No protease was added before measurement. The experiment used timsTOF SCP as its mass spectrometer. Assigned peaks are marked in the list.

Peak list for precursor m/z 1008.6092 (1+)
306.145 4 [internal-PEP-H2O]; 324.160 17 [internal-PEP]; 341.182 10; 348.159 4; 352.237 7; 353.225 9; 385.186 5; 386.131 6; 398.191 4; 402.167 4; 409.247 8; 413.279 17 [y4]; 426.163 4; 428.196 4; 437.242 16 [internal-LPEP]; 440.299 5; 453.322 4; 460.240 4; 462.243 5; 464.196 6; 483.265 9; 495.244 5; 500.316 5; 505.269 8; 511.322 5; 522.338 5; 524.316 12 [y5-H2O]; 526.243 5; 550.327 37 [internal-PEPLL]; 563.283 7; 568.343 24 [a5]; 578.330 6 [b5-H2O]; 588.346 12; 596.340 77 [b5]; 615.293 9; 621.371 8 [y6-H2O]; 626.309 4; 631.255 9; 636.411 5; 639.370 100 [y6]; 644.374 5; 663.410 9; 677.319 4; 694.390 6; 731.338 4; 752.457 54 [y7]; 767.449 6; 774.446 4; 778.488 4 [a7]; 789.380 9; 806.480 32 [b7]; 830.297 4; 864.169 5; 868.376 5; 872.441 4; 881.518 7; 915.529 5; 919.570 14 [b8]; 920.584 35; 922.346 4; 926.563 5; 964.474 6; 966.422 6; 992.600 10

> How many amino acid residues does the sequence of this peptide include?
It contains 9 residues.

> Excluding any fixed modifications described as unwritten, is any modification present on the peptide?
No, nothing to report.

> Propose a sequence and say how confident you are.
KQLPEPLLA
Estimated probability: 99%

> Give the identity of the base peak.
m/z 639.370 is due to y6, that is, the last 6 residues (PEPLLA), charge 1+.

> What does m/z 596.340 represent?
That's b5 at m/z 596.340, in other words the first 5 residues (KQLPE), charge 1+.

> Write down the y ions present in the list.
y4, y6 and y7.